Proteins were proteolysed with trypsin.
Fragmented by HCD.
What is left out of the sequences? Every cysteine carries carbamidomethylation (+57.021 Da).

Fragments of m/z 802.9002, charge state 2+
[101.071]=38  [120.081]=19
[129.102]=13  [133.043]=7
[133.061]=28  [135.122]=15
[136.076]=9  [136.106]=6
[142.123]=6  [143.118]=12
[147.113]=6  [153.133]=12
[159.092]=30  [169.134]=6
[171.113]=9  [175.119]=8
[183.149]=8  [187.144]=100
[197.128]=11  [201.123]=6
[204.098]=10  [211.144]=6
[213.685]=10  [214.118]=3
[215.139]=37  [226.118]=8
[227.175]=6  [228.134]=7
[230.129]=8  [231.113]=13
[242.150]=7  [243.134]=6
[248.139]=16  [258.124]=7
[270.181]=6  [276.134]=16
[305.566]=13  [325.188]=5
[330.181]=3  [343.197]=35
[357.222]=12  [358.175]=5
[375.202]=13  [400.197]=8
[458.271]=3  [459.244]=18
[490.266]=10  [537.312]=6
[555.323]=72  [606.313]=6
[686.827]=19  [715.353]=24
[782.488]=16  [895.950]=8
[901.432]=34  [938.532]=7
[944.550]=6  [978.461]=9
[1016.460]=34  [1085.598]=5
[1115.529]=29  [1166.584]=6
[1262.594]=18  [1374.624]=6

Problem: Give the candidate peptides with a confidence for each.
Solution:
1. TIQFVDWCPTGFK(+6.02): 0.99

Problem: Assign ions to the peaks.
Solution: Q immonium 101.071 | F immonium 120.081 | C(cam) immonium 133.043 | y1-H2O 135.122 | y1-NH3 136.106 | y1 153.133 | W immonium 159.092 | a2 187.144 | b2-H2O 197.128 | b2 215.139 | int(IQ) 242.150 | int(QF-CO) 248.139 | int(QF) 276.134 | b3-H2O 325.188 | b3 343.197 | y3 357.222 | int(QFV) 375.202 | y4 458.271 | b4 490.266 | y5-H2O 537.312 | y5 555.323 | y11-H2O++ 686.827 | y6 715.353 | y7 901.432 | y8 1016.460 | y9 1115.529 | y10 1262.594

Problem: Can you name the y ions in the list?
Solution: y1, y3, y4, y5, y6, y7, y8, y9 and y10.

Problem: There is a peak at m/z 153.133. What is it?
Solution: At m/z 153.133: y1, corresponding to the last residue (K), charge 1+.

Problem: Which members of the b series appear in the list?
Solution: b2, b3 and b4.

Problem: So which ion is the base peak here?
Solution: The peak at m/z 187.144 is assigned to a2, which represents the first 2 residues (TI), charge 1+, minus CO.